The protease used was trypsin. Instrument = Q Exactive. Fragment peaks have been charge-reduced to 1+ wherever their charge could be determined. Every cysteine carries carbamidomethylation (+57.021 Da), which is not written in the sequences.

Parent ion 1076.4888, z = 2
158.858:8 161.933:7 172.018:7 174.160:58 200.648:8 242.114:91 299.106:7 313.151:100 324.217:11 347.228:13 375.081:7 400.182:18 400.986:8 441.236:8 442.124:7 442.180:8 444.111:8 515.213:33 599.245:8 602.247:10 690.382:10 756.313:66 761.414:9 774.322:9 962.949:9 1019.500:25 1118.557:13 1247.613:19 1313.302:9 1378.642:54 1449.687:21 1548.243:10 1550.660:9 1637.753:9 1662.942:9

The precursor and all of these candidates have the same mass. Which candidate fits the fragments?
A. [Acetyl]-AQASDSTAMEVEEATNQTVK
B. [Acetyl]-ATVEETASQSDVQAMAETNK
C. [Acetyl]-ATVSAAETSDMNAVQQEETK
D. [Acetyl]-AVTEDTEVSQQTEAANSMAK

A, that is, [Acetyl]-AQASDSTAMEVEEATNQTVK.

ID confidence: firm, 99%
Explained peaks:
* 313.15 = b3
* 242.11 = b2
* 756.31 = b8-18
* 1378.64 = y12
* 515.21 = b5
* 1019.50 = y9
* 1449.69 = y13
* 1247.61 = y11
* 400.18 = b4
* 347.23 = y3
* 1118.56 = y10
* 690.38 = y6
* 602.25 = b6
* 1637.75 = y15
* 774.32 = b8
* 761.41 = y7